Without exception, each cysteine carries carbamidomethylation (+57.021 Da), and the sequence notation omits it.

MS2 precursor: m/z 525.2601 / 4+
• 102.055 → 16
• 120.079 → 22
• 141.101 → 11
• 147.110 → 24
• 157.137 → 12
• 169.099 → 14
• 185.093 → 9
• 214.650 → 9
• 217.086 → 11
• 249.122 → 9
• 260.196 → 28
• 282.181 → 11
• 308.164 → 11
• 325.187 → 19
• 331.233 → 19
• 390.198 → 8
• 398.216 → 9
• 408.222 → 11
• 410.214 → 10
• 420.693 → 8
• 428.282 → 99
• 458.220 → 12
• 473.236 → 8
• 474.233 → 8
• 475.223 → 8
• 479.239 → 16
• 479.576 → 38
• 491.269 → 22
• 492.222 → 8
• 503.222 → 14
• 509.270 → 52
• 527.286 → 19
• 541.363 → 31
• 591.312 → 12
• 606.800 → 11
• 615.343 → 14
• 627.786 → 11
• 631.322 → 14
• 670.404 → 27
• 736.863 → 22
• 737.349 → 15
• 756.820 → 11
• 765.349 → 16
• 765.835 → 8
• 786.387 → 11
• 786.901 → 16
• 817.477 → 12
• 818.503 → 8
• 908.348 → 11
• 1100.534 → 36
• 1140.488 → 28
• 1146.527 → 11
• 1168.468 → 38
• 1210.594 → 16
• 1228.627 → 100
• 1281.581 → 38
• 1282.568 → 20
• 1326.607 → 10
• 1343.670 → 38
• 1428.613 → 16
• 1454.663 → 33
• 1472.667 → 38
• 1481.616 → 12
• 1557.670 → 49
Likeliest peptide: NPLTTVEDPYLFELPALK with a calcium ion in place of two protons (+37.947 Da) (unlocalised) (90%)
Observed mass: 2097.011 Da
Peak identities: 147.110 [y1], 260.196 [y2], 331.233 [y3], 428.282 [y4], 214.650 [y4(2+)], 541.363 [y5], 670.404 [y6], 817.477 [y7], 1343.670 [y11], 736.863 [y12(2+)], 786.387 [y13(2+)], 325.187 [b3], 527.286 [b5], 1168.468 [b10], 1281.581 [b11], 1428.613 [b12], 1557.670 [b13], 1326.607 [y11-NH3], 1454.663 [y12-H2O], 308.164 [b3-NH3], 408.222 [b4-H2O], 509.270 [b5-H2O], 1140.488 [a10], 282.181 [internal-LPA], 102.055 [imm. E], 120.079 [imm. F]

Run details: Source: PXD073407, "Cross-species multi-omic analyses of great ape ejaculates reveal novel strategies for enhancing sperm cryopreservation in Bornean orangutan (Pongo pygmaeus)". The study covers Pan troglodytes and Pongo pygmaeus. Sample details: material: sperm cells. Enzyme: trypsin. The instrument used was Orbitrap Fusion.